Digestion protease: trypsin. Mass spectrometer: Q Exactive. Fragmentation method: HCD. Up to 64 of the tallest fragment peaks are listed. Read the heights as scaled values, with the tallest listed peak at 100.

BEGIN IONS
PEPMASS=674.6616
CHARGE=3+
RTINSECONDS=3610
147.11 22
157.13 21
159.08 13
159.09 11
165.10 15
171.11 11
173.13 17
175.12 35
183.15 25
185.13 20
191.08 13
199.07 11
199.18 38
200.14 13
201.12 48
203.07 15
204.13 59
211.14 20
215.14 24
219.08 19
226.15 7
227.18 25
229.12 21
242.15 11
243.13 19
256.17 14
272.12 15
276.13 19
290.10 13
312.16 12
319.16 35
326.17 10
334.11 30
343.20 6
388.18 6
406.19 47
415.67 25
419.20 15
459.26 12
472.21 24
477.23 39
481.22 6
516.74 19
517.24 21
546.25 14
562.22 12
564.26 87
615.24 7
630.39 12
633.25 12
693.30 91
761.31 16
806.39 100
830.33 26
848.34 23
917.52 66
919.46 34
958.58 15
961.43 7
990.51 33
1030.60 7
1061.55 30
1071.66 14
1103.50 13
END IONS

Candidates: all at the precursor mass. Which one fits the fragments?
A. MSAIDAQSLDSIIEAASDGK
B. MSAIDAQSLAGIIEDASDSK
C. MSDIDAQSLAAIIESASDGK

Answer C: MSDIDAQSLAAIIESASDGK. Matching b and y ions: 7 for A, 2 for B and 19 for C.

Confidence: 0.99
Fragment matches: 806.39 [y(8)] | 693.30 [y(7)] | 564.26 [y(6)] | 204.13 [y(2)] | 201.12 [internal SL] | 406.19 [y(4)] | 477.23 [y(5)] | 199.18 [internal II-CO] | 319.16 [y(3)] | 919.46 [y(9)] | 990.51 [y(10)] | 1061.55 [y(11)] | 334.11 [b(3)] | 830.33 [b(8)-H2O] | 227.18 [internal II] | 215.14 [internal IE-CO] | 848.34 [b(8)] | 147.11 [y(1)] | 157.13 [internal LA-CO] | 229.12 [internal DI] | 185.13 [internal LA] | 219.08 [b(2)] | 243.13 [internal IE] | 173.13 [internal SL-CO] | 761.31 [b(7)] | 203.07 [internal SD] | 256.17 [internal LAA] | 546.25 [y(6)-H2O] | 191.08 [a(2)] | 159.08 [internal SA] | 1103.50 [b(11)] | 562.22 [b(5)] | 633.25 [b(6)] | 615.24 [b(6)-H2O] | 961.43 [b(9)] | 388.18 [y(4)-H2O] | 343.20 [internal SLAA]